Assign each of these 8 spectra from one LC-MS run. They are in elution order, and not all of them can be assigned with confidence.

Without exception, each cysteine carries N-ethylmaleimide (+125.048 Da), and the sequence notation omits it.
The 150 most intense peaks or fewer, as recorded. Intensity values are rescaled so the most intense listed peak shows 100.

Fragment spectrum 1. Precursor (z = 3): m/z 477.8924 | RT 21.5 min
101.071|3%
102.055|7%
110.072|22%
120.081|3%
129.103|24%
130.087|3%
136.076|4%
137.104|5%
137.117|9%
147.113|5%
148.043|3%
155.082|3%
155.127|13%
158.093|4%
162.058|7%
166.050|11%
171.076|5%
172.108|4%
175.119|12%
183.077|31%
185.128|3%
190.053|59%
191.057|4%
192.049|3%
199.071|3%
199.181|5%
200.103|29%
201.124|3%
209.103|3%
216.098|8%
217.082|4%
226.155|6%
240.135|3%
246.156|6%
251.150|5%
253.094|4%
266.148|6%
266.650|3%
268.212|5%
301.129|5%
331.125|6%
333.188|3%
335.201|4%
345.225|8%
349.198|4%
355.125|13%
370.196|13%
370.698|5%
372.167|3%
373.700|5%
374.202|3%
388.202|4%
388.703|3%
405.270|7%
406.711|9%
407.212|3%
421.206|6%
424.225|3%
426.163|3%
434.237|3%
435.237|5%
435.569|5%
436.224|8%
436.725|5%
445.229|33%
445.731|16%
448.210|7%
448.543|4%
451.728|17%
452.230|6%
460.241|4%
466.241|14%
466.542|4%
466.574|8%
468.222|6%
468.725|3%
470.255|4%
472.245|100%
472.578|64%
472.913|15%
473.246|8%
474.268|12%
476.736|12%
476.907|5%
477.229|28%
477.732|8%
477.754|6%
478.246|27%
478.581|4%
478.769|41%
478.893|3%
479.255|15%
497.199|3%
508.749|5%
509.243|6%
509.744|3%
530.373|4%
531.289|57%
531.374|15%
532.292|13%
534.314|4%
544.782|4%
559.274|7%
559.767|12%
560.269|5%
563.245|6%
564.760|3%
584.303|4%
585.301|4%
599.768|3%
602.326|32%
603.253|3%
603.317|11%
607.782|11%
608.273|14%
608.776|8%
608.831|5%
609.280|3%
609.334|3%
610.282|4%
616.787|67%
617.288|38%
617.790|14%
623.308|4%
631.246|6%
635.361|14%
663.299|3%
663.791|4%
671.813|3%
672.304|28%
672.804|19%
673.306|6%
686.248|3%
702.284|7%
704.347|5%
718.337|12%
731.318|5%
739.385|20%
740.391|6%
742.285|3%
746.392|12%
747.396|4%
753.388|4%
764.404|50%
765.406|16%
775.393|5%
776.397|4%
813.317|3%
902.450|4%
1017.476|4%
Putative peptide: AQNTN(deam)YHAPTSAR - 90% or AQN(deam)TNYHAPTSAR - 5%
The fragments leave the site open.
Modified residues: deamidation on N5 | Molecular formula: C59H90N20O22 | Backbone bonds with an ion: 11 of 12 | Protein match: Protein ROP (Rop, Q07327) | Order not shown by the fragments: A1-Q2
Labelled peaks for the first candidate: 101.071 -> immonium Q; 110.072 -> immonium H; 136.076 -> immonium Y; 158.093 -> y1-NH3; 172.108 -> a2; 175.119 -> y1; 183.077 -> b2-NH3; 200.103 -> b2; 246.156 -> y2; 266.148 -> y5++; 266.650 -> y5++ isotope; 331.125 -> int. NTN(deam); 333.188 -> y3; 370.196 -> y7++; 370.698 -> y7++ isotope; 372.167 -> int. YHA; 434.237 -> y4; 451.728 -> y8++; 452.230 -> y8++ isotope; 509.243 -> y9++; 509.744 -> y9++ isotope; 531.289 -> y5; 532.292 -> y5 isotope; 559.767 -> y10++; 560.269 -> y10++ isotope; 602.326 -> y6; 607.782 -> y11-H2O++; 608.273 -> y11-NH3++; 608.776 -> y11-NH3++ isotope; 609.280 -> y11-NH3++ 2nd isotope; 616.787 -> y11++; 617.288 -> y11++ isotope; 617.790 -> y11++ 2nd isotope; 671.813 -> y12-H2O++; 672.304 -> y12-NH3++; 672.804 -> y12-NH3++ isotope; 673.306 -> y12-NH3++ 2nd isotope; 739.385 -> y7; 740.391 -> y7 isotope; 813.317 -> b7-NH3; 902.450 -> y8; 1017.476 -> y9

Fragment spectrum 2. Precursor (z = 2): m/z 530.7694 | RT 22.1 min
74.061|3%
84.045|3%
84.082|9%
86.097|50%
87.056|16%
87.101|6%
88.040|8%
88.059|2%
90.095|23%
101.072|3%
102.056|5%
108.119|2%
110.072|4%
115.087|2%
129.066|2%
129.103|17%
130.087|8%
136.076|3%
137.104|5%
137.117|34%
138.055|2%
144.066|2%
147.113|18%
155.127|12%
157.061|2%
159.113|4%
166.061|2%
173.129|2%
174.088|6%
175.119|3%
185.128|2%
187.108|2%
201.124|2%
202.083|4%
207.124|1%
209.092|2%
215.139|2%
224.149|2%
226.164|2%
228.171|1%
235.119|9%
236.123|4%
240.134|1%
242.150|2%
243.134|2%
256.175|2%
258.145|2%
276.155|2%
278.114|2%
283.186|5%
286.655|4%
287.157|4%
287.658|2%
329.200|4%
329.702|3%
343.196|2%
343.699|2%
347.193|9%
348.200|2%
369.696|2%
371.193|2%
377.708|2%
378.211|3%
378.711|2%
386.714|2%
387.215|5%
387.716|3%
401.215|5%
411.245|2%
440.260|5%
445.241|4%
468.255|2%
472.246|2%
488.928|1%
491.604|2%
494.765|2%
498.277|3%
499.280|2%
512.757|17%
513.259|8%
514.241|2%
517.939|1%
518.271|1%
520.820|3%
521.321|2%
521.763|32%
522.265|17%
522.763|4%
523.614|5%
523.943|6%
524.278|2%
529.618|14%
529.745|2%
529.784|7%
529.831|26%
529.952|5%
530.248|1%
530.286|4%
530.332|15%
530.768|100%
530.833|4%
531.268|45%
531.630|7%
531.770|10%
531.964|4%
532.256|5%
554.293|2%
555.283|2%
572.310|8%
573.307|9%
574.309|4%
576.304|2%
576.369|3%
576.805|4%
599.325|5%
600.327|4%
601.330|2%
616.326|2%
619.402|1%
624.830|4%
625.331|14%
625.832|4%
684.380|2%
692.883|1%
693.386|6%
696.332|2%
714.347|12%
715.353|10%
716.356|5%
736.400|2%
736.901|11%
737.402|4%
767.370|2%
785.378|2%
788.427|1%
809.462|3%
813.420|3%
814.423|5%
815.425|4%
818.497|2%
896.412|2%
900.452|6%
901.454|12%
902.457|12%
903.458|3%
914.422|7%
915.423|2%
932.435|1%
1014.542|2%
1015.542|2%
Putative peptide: not identified

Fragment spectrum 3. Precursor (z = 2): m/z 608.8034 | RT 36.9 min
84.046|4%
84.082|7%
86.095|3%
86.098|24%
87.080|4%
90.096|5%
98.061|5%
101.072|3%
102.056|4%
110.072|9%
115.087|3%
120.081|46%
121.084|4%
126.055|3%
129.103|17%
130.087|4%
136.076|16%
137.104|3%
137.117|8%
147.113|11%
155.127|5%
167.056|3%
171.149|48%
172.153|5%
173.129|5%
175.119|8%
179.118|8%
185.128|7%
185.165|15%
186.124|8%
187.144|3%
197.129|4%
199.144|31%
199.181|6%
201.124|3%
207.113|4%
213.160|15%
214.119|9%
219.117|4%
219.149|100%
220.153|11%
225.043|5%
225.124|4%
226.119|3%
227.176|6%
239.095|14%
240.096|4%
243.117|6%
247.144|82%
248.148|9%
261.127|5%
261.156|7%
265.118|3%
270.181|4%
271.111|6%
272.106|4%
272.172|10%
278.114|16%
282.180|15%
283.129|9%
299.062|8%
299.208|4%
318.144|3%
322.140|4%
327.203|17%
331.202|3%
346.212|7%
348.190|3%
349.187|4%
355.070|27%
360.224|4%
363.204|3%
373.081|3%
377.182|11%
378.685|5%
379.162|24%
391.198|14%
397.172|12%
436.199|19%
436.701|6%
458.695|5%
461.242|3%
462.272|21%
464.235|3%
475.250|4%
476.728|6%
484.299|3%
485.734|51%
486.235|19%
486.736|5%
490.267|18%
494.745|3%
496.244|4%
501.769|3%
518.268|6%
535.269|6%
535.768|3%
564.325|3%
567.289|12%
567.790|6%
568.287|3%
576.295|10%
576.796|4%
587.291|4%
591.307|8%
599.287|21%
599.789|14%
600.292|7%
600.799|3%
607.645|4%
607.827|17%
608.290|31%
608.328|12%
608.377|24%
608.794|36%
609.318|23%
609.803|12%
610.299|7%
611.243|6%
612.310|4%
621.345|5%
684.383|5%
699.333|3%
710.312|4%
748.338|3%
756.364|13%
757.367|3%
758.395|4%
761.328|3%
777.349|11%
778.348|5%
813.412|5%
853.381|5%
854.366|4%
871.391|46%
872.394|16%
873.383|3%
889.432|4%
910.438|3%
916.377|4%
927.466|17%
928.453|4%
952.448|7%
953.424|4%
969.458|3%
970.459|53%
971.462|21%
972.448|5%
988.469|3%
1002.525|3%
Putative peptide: FVVN(deam)GSHDVNK - 99%
Modified residues: deamidation on N4 | Molecular formula: C53H81N15O18 | Backbone bonds with an ion: 9 of 10 | Protein match: Eukaryotic translation initiation factor 5 (eIF5, Q9VXK6) | Order not shown by the fragments: G5-S6
Labelled peaks: 84.082 -> immonium K-NH3; 110.072 -> immonium H; 120.081 -> immonium F; 121.084 -> immonium F isotope; 129.103 -> y1-H2O; 130.087 -> y1-NH3; 147.113 -> y1; 171.149 -> int. VV-CO; 172.153 -> int. VV-CO isotope; 186.124 -> int. VN-CO; 199.144 -> int. VV; 214.119 -> int. VN; 219.149 -> a2; 220.153 -> a2 isotope; 247.144 -> b2; 248.148 -> b2 isotope; 261.156 -> y2; 346.212 -> b3; 360.224 -> y3; 378.685 -> y7++; 436.199 -> y8++; 436.701 -> y8++ isotope; 461.242 -> b4; 475.250 -> y4; 476.728 -> y9-H2O++; 485.734 -> y9++; 486.235 -> y9++ isotope; 486.736 -> y9++ 2nd isotope; 535.269 -> y10++; 535.768 -> y10++ isotope; 612.310 -> y5; 756.364 -> y7; 757.367 -> y7 isotope; 853.381 -> y8-H2O; 854.366 -> y8-NH3; 871.391 -> y8; 872.394 -> y8 isotope; 952.448 -> y9-H2O; 953.424 -> y9-NH3; 970.459 -> y9; 971.462 -> y9 isotope

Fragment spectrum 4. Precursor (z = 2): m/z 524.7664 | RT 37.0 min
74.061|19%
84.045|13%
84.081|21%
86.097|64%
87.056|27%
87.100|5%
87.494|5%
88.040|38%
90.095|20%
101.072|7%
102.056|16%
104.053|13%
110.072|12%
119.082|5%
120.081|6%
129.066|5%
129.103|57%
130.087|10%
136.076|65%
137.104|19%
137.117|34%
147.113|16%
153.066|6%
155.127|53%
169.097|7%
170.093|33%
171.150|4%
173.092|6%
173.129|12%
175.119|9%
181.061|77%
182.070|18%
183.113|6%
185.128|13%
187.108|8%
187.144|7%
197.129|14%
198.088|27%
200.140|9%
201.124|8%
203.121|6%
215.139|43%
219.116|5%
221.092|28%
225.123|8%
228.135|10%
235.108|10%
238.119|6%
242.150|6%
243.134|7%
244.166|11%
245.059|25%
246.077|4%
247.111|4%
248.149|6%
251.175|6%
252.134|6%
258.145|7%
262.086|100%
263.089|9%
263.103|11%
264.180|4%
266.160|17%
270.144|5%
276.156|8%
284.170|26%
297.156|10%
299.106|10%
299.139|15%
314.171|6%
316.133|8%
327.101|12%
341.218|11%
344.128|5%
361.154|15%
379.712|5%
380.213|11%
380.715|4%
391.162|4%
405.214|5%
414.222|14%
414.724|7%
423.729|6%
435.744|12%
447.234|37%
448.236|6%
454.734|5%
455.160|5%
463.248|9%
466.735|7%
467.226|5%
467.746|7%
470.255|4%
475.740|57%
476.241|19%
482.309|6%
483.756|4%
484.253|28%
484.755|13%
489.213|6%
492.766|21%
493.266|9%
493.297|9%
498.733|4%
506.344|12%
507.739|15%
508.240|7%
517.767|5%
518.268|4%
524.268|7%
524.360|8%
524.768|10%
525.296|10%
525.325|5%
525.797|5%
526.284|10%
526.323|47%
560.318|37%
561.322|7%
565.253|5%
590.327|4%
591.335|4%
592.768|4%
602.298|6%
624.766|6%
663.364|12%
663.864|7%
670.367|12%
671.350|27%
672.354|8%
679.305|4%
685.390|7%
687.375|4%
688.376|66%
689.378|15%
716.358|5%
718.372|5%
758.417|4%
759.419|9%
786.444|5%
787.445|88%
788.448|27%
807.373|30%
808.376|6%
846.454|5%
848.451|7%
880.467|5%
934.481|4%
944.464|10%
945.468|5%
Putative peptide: NM(ox)VQLYEK(+8) - 99%
Modified residues: oxidation on M2 and a heavy SILAC label on K8 | Molecular formula: C39[13C]6H73N9[15N]2O15S | Backbone bonds with an ion: 7 of 7 | Protein match: Signal recognition particle receptor subunit alpha homolog (SrpRalpha, Q9U5L1) | Order not shown by the fragments: none
Labelled peaks: 84.045 -> immonium E-H2O; 86.097 -> immonium L/I; 87.056 -> a1; 87.100 -> immonium L/I isotope; 101.072 -> immonium Q; 102.056 -> immonium E; 104.053 -> immonium M; 136.076 -> immonium Y; 137.117 -> y1-H2O; 155.127 -> y1; 198.088 -> b2-CH4SO; 245.059 -> b2-NH3; 262.086 -> b2; 263.089 -> b2 isotope; 266.160 -> y2-H2O; 284.170 -> y2; 297.156 -> b3-CH4SO; 341.218 -> int. VQL; 344.128 -> b3-NH3; 361.154 -> b3; 405.214 -> int. QLY; 435.744 -> y7-CH4SO++; 447.234 -> y3; 448.236 -> y3 isotope; 467.746 -> y7++; 489.213 -> b4; 492.766 -> parent-CH4SO++; 493.266 -> parent-CH4SO++ isotope; 524.768 -> parent++; 560.318 -> y4; 561.322 -> y4 isotope; 602.298 -> b5; 670.367 -> y5-H2O; 671.350 -> y5-NH3; 672.354 -> y5-NH3 isotope; 688.376 -> y5; 689.378 -> y5 isotope; 787.445 -> y6; 788.448 -> y6 isotope; 934.481 -> y7

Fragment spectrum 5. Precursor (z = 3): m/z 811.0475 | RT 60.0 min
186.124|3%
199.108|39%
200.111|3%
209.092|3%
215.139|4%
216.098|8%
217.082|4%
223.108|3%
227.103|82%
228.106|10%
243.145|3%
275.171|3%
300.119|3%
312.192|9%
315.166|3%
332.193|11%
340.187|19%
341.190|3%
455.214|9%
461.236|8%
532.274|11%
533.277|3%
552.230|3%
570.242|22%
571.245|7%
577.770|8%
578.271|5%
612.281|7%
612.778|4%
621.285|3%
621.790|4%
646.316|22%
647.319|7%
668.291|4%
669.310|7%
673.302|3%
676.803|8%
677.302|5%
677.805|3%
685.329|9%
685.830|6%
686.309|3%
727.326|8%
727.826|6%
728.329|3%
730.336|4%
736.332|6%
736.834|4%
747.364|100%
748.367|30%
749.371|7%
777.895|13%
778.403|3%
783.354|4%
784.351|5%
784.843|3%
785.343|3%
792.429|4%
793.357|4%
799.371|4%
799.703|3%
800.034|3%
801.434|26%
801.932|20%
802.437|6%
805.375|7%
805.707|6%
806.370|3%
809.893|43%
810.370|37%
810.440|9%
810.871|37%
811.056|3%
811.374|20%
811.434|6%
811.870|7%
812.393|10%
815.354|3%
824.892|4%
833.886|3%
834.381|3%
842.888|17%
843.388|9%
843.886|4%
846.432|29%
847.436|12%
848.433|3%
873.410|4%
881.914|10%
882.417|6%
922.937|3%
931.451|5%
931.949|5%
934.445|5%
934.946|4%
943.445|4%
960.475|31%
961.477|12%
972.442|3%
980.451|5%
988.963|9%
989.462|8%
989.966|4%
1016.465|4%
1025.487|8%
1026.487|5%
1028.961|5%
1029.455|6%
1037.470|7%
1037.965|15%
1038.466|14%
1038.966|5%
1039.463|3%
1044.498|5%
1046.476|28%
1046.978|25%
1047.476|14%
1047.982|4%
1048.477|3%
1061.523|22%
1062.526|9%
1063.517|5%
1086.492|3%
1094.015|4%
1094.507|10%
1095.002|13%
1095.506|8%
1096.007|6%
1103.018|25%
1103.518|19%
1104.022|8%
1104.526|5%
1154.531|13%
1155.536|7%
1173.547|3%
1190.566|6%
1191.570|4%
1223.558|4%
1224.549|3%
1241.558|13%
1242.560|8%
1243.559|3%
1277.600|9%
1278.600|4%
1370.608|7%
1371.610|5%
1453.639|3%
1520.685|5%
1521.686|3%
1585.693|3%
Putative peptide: (+26)-EAIDDVNKNESETNVTNAEGGAK - 90%
Modified residues: an acetaldehyde adduct on the N-terminus | Backbone bonds with an ion: 19 of 22 | Protein match: LD07162p (vig, Q9V426) | Order not shown by the fragments: E1-A2, G21-K23
Labelled peaks: 199.108 -> a2; 200.111 -> a2 isotope; 209.092 -> b2-H2O; 216.098 -> int. TN; 217.082 -> int. ES; 227.103 -> b2; 228.106 -> b2 isotope; 243.145 -> int. NK; 275.171 -> y3; 312.192 -> a3; 315.166 -> y4-NH3; 332.193 -> y4; 340.187 -> b3; 341.190 -> b3 isotope; 455.214 -> b4; 461.236 -> y5; 532.274 -> y6; 533.277 -> y6 isotope; 552.230 -> b5-H2O; 570.242 -> b5; 571.245 -> b5 isotope; 577.770 -> b10++; 578.271 -> b10++ isotope; 612.281 -> b11-H2O++; 612.778 -> b11-H2O++ isotope; 621.285 -> b11++; 621.790 -> b11++ isotope; 646.316 -> y7; 647.319 -> y7 isotope; 669.310 -> b6; 676.803 -> b12-H2O++; 677.302 -> b12-H2O++ isotope; 677.805 -> b12-H2O++ 2nd isotope; 727.326 -> b13-H2O++; 727.826 -> b13-H2O++ isotope; 728.329 -> b13-H2O++ 2nd isotope; 730.336 -> y8-NH3; 736.332 -> b13++; 736.834 -> b13++ isotope; 747.364 -> y8; 748.367 -> y8 isotope; 749.371 -> y8 2nd isotope; 783.354 -> b7; 784.351 -> b14-H2O++; 784.843 -> b14-NH3++; 785.343 -> b14-NH3++ isotope; 793.357 -> b14++; 805.375 -> parent-NH3+++; 805.707 -> parent-NH3+++ isotope; 824.892 -> y16++; 833.886 -> b15-H2O++; 834.381 -> b15-H2O++ isotope; 842.888 -> b15++; 843.388 -> b15++ isotope; 843.886 -> b15++ 2nd isotope; 846.432 -> y9; 847.436 -> y9 isotope; 848.433 -> y9 2nd isotope; 873.410 -> y17-NH3++; 881.914 -> y17++; 882.417 -> y17++ isotope; 922.937 -> y18-NH3++; 931.451 -> y18++; 931.949 -> y18++ isotope; 943.445 -> y10-NH3; 960.475 -> y10; 961.477 -> y10 isotope; 980.451 -> y19-NH3++; 988.963 -> y19++; 989.462 -> y19++ isotope; 989.966 -> y19++ 2nd isotope; 1025.487 -> b9; 1026.487 -> b9 isotope; 1037.470 -> y20-H2O++; 1037.965 -> y20-NH3++; 1038.466 -> y20-NH3++ isotope; 1038.966 -> y20-NH3++ 2nd isotope; 1039.463 -> y20-NH3++ 3rd isotope; 1044.498 -> y11-NH3; 1046.476 -> y20++; 1046.978 -> y20++ isotope; 1047.476 -> y20++ 2nd isotope; 1047.982 -> y20++ 3rd isotope; 1061.523 -> y11; 1062.526 -> y11 isotope; 1094.015 -> y21-H2O++; 1094.507 -> y21-NH3++; 1095.002 -> y21-NH3++ isotope; 1095.506 -> y21-NH3++ 2nd isotope; 1096.007 -> y21-NH3++ 3rd isotope; 1103.018 -> y21++; 1103.518 -> y21++ isotope; 1104.022 -> y21++ 2nd isotope; 1104.526 -> y21++ 3rd isotope; 1154.531 -> b10; 1155.536 -> b10 isotope; 1173.547 -> y12-NH3; 1190.566 -> y12; 1191.570 -> y12 isotope; 1223.558 -> b11-H2O; 1241.558 -> b11; 1242.560 -> b11 isotope; 1243.559 -> b11 2nd isotope; 1277.600 -> y13; 1278.600 -> y13 isotope; 1370.608 -> b12; 1371.610 -> b12 isotope; 1453.639 -> b13-H2O; 1520.685 -> y15; 1521.686 -> y15 isotope; 1585.693 -> b14

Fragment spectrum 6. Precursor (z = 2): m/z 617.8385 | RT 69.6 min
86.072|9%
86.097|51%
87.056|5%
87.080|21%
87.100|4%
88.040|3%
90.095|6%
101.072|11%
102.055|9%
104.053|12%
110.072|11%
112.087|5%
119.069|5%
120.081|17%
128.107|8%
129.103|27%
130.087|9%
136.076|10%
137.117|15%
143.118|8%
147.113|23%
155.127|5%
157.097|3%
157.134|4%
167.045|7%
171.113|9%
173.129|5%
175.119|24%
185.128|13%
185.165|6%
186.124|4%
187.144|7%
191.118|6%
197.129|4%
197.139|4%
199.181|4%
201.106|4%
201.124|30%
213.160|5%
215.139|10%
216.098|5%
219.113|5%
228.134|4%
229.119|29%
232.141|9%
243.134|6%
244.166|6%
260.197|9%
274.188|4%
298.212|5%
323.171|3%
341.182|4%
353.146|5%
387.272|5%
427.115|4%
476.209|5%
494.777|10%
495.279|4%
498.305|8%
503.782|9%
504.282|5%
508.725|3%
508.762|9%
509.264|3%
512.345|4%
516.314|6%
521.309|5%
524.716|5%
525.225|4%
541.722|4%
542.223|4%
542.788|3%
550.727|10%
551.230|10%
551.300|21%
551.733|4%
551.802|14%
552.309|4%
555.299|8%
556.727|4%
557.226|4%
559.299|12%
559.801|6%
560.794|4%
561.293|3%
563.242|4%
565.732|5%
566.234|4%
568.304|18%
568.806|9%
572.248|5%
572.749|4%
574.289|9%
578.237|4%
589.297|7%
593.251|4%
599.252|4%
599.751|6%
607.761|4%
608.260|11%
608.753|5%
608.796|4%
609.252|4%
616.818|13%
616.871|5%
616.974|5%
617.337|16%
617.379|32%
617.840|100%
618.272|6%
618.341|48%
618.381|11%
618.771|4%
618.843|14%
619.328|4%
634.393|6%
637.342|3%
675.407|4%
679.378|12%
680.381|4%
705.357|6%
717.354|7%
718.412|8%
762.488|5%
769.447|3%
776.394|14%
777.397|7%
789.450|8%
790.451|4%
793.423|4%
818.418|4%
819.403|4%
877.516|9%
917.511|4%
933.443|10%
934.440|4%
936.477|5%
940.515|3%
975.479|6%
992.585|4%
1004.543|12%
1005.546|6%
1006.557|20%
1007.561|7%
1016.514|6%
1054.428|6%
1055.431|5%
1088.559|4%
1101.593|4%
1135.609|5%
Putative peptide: VQ(deam)EDKLNFLK - 99%
Modified residues: deamidation on Q2 | Molecular formula: C56H91N13O18 | Backbone bonds with an ion: 8 of 9 | Protein match: procollagen-proline 4-dioxygenase (PH4alphaEFB, Q9VA69) | Order not shown by the fragments: N7-F8
Labelled peaks: 86.097 -> immonium L/I; 87.056 -> immonium N; 87.100 -> immonium L/I isotope; 88.040 -> immonium D; 102.055 -> immonium E; 120.081 -> immonium F; 129.103 -> y1-H2O; 130.087 -> y1-NH3; 147.113 -> y1; 201.124 -> a2; 229.119 -> b2; 260.197 -> y2; 494.777 -> y8-H2O++; 495.279 -> y8-H2O++ isotope; 503.782 -> y8++; 504.282 -> y8++ isotope; 521.309 -> y4; 559.299 -> y9-H2O++; 559.801 -> y9-H2O++ isotope; 568.304 -> y9++; 568.806 -> y9++ isotope; 617.840 -> parent++; 618.341 -> parent++ isotope; 618.843 -> parent++ 2nd isotope; 634.393 -> y5; 762.488 -> y6; 877.516 -> y7; 975.479 -> b8; 1006.557 -> y8; 1007.561 -> y8 isotope; 1088.559 -> b9; 1135.609 -> y9

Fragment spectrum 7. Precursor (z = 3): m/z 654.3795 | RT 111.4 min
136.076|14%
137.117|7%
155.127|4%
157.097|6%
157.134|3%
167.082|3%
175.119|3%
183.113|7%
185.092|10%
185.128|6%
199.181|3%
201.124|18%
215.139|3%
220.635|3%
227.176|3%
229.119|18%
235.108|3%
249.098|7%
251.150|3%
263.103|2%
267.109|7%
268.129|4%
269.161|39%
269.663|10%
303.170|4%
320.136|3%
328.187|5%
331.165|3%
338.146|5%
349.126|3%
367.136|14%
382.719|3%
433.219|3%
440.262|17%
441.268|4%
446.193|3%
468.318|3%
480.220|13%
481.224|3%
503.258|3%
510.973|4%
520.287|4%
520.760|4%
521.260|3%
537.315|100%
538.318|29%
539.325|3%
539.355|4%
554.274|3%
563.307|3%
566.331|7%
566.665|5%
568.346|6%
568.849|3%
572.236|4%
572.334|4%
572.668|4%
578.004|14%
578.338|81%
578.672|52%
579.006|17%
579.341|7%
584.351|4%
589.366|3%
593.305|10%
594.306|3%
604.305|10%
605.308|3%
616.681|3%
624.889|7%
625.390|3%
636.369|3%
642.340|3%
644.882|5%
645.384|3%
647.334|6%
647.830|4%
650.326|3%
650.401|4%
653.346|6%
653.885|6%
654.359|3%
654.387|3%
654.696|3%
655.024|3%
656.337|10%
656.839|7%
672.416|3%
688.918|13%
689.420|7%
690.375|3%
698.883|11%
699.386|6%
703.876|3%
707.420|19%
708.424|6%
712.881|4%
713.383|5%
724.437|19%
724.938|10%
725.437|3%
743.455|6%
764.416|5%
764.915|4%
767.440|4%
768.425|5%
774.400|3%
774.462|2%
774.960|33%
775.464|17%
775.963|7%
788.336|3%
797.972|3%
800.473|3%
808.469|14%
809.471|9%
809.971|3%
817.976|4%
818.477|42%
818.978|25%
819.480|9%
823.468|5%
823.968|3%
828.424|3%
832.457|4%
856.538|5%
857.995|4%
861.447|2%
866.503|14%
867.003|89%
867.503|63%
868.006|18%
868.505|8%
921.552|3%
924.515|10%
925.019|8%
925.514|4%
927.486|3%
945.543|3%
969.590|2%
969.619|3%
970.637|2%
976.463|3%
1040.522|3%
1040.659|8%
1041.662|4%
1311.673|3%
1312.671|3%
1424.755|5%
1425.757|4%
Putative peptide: IDPSTAQIR(+10)PYAVAAVLR(+10) - 90%
Modified residues: a heavy SILAC label on R9 and a heavy SILAC label on R18 | Molecular formula: C75[13C]12H145N17[15N]8O25 | Backbone bonds with an ion: 12 of 17 | Protein match: Phenylalanine--tRNA ligase beta subunit (beta-PheRS, Q9VCA5) | Order not shown by the fragments: R9-V13, A15-V16
Labelled peaks: 136.076 -> immonium Y; 185.128 -> y1; 201.124 -> a2; 229.119 -> b2; 468.318 -> y4; 539.355 -> y5; 568.346 -> y10++; 568.849 -> y10++ isotope; 578.338 -> y16+++; 578.672 -> y16+++ isotope; 579.006 -> y16+++ 2nd isotope; 579.341 -> y16+++ 3rd isotope; 616.681 -> y17+++; 624.889 -> y11++; 625.390 -> y11++ isotope; 688.918 -> y12++; 689.420 -> y12++ isotope; 724.437 -> y13++; 724.938 -> y13++ isotope; 725.437 -> y13++ 2nd isotope; 774.960 -> y14++; 775.464 -> y14++ isotope; 775.963 -> y14++ 2nd isotope; 818.477 -> y15++; 818.978 -> y15++ isotope; 819.480 -> y15++ 2nd isotope; 832.457 -> b16++; 857.995 -> y16-H2O++; 867.003 -> y16++; 867.503 -> y16++ isotope; 868.006 -> y16++ 2nd isotope; 868.505 -> y16++ 3rd isotope; 924.515 -> y17++; 925.019 -> y17++ isotope; 925.514 -> y17++ 2nd isotope

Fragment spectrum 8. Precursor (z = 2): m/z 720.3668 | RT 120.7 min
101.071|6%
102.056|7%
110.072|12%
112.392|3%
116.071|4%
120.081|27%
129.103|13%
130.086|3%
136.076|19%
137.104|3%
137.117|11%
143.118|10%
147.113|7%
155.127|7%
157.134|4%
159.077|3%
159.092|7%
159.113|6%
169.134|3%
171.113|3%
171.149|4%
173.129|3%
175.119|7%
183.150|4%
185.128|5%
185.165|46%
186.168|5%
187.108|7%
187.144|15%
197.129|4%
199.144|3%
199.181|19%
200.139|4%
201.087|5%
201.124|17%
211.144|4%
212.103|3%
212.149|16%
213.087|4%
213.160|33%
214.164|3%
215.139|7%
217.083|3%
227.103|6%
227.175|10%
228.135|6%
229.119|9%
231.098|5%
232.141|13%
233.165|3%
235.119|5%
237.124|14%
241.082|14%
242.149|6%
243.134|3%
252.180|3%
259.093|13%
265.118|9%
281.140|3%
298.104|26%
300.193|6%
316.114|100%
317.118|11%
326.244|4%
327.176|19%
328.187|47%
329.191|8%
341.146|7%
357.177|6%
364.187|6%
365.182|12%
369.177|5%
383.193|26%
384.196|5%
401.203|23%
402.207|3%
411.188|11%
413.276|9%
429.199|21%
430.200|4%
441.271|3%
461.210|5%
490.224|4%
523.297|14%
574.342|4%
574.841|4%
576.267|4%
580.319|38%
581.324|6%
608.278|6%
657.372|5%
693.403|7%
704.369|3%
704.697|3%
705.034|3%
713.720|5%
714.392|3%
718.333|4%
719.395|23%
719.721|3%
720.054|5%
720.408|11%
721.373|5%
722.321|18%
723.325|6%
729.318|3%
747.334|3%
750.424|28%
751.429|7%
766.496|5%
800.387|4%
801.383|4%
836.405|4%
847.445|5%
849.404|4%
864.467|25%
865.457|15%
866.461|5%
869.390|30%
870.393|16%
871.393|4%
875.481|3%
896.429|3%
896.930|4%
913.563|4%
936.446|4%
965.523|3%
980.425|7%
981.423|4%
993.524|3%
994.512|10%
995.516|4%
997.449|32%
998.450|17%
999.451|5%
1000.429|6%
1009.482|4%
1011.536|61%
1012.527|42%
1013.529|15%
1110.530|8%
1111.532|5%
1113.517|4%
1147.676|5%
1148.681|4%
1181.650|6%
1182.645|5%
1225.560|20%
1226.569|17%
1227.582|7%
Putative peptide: VLDIQFNFNDGR via the M+2 peak - 99%
Modified residues: none | Molecular formula: C64H96N18O20 | Backbone bonds with an ion: 9 of 11 | Protein match: LD07162p (vig, Q9V426) | Order not shown by the fragments: V1-L2, N9-D10
Labelled peaks: 101.071 -> immonium Q; 120.081 -> immonium F; 175.119 -> y1; 185.165 -> a2; 186.168 -> a2 isotope; 213.160 -> b2; 214.164 -> b2 isotope; 232.141 -> y2; 300.193 -> a3; 328.187 -> b3; 329.191 -> b3 isotope; 357.177 -> int. DIQ; 413.276 -> a4; 441.271 -> b4; 461.210 -> y4; 490.224 -> y8-H2O++; 608.278 -> y5; 722.321 -> y6; 723.325 -> y6 isotope; 869.390 -> y7; 870.393 -> y7 isotope; 871.393 -> y7 2nd isotope; 980.425 -> y8-NH3; 981.423 -> y8-NH3 isotope; 997.449 -> y8; 998.450 -> y8 isotope; 999.451 -> y8 2nd isotope; 1110.530 -> y9; 1111.532 -> y9 isotope; 1225.560 -> y10; 1226.569 -> y10 isotope; 1227.582 -> y10 2nd isotope

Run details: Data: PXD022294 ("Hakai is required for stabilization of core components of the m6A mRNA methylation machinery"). Organism: Drosophila melanogaster. Sample conditions: strain: S2R+; material: cells; silac mix: Hakai knockdown (heavy) vs lacZ control knockdown (light), forward. Protease: trypsin. How were the spectra acquired? On Q Exactive Plus, using HCD.